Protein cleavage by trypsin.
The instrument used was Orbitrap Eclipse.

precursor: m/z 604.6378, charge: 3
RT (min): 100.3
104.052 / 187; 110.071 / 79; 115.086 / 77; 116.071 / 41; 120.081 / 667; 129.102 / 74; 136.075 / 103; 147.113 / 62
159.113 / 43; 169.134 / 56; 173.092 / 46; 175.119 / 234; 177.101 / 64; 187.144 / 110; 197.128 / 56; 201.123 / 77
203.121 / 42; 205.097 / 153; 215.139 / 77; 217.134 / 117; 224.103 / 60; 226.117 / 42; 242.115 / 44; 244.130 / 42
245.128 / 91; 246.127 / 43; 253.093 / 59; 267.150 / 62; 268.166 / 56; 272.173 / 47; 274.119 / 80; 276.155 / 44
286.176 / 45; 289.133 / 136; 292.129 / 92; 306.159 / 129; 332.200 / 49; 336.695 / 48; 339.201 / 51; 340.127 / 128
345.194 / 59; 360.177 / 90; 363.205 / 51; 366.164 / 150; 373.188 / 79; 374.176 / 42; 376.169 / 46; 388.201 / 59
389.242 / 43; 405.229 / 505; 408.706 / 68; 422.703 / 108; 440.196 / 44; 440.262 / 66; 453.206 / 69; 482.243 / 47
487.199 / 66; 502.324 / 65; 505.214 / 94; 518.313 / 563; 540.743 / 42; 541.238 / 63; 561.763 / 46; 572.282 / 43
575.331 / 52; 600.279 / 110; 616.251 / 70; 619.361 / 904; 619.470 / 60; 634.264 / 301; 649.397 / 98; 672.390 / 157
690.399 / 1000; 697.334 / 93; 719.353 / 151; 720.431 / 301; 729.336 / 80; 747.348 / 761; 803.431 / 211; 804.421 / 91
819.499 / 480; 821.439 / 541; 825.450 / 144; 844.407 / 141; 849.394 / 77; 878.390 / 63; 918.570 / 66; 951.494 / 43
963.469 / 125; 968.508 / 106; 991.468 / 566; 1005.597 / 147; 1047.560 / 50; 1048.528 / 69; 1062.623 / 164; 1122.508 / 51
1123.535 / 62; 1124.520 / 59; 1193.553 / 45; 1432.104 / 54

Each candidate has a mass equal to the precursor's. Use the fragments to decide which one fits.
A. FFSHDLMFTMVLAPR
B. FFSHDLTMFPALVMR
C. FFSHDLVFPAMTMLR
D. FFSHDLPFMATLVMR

FFSHDLPFMATLVMR, labeled D. Matches (b and y ions) = 6 for A, 8 for B, 5 for C and 18 for D.

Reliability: 0.99
Annotation: 175.119 (y1); 306.159 (y2); 405.229 (y3); 203.121 (y3 2+); 518.313 (y4); 619.361 (y5); 690.399 (y6); 821.439 (y7); 968.508 (y8); 634.264 (b5); 747.348 (b6); 374.176 (b6 2+); 844.407 (b7); 422.703 (b7 2+); 991.468 (b8); 1122.508 (b9); 561.763 (b9 2+); 1193.553 (b10); 289.133 (y2-NH3); 388.201 (y3-NH3); 672.390 (y6-H2O); 336.695 (y6-H2O 2+); 803.431 (y7-H2O); 1047.560 (y9-H2O); 1048.528 (y9-NH3); 616.251 (b5-H2O); 729.336 (b6-H2O); 267.150 (a2); 719.353 (a6); 963.469 (a8); 173.092 (internal AT); 187.144 (internal TL-CO); 197.128 (internal TL-H2O); 215.139 (internal TL); 217.134 (internal PF-CO); 245.128 (internal PF); 253.093 (internal HD); 268.166 (internal ATL-H2O); 286.176 (internal ATL); 340.127 (internal SHD); 376.169 (internal PFM); 104.052 (imm(M)); 110.071 (imm(H)); 120.081 (imm(F))
Likely also present: FGSVVAFLLEK (2+, m/z 605.35): 147.113 (y1); 205.097 (b2); 276.155 (y2); 292.129 (b3); 389.242 (y3); 502.324 (y4); 649.397 (y5); 720.431 (y6); 819.499 (y7); 918.570 (y8); 1005.597 (y9); 1062.623 (y10)